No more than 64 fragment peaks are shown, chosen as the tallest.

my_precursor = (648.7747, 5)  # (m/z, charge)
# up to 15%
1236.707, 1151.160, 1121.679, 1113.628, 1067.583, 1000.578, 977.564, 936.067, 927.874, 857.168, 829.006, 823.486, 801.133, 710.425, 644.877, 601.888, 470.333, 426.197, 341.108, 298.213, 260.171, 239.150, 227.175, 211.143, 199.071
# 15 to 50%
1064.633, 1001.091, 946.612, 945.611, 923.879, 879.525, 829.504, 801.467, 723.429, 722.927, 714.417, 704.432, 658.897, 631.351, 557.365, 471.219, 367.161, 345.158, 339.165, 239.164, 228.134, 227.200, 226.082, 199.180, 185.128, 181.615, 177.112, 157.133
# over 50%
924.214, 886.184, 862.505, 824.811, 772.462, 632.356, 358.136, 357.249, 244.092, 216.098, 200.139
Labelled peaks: [(924.21, "y24³⁺ 13C"), (886.18, "y23³⁺"), (244.09, "b2"), (200.14, "internal-NI-CO"), (357.25, "y3"), (358.14, "b3"), (824.81, "y21³⁺"), (216.10, "a2"), (862.51, "y22³⁺"), (772.46, "y13²⁺"), (471.22, "b4"), (723.43, "y12²⁺ 13C"), (722.93, "y12²⁺"), (228.13, "internal-NI"), (923.88, "y24³⁺"), (226.08, "b2-H2O"), (185.13, "internal-IA"), (1064.63, "y18²⁺"), (157.13, "internal-IA-CO"), (801.47, "y20³⁺ 13C"), (879.53, "y15²⁺"), (199.18, "internal-II-CO"), (704.43, "y6"), (829.50, "y14²⁺ 13C"), (714.42, "y12-NH3²⁺"), (946.61, "y8 13C"), (945.61, "y8"), (345.16, "internal-LAC[Carbamidomethyl]"), (557.37, "y5"), (658.90, "y11²⁺"), (801.13, "y20³⁺"), (829.01, "y14²⁺"), (227.18, "internal-II"), (298.21, "internal-IIA"), (1236.71, "y21²⁺"), (470.33, "y4"), (211.14, "internal-LP"), (936.07, "y16²⁺"), (341.11, "b3-NH3")]
Ranking:
1. NENIIALAC[Carbamidomethyl]IKELTLVQDQKKIFSLPIK 0.99
Modified residues: carbamidomethylation on C9
Chemical formula: C147H251N37O42S
Calculated monoisotopic mass: 3238.8363 Da
Error: +0.3 ppm
Share of listed intensity explained: 75%
Backbone bonds with an ion: 19 of 27
Neutral mass: 3238.837 Da
Residues whose order the peaks leave open: N1-E2, C9-I10, K11-E12, D18-K20, K21-I22, P26-K28

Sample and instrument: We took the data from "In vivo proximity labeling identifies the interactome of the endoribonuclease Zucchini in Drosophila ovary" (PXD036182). Sampled organism(s): Drosophila melanogaster. Experimental condition: material: ovary; extract: streptavidin-enriched biotinylated peptides. Proteolysis: trypsin. Mass spectrometer Orbitrap Eclipse, fragmentation HCD.